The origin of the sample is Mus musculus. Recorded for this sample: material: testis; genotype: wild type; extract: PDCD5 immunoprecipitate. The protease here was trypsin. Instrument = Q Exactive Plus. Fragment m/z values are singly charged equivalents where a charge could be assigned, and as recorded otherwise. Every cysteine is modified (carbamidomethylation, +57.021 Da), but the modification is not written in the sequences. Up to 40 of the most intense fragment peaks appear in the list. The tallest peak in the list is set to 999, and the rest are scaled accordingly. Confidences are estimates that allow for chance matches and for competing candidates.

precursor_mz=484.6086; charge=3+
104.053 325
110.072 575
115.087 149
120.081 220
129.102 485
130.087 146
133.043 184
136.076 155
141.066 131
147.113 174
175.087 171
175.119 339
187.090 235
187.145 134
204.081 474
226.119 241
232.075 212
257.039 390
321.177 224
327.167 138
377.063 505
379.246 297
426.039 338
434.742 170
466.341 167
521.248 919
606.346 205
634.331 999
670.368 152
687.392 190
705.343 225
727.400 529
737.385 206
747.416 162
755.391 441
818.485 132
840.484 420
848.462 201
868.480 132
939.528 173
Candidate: KIHPQTIISGW(+15.99)R - favoured
Labelled peaks:
| m/z | ion |
|---|---|
| 110.072 | imm. H |
| 175.119 | y1+ |
| 327.167 | internal-PQT |
| 379.246 | b3+ |
| 521.248 | y4+ |
| 634.331 | y5+ |
| 687.392 | b6-H2O+ |
| 747.416 | y6+ |
| 818.485 | b7+ |
| 848.462 | y7+ |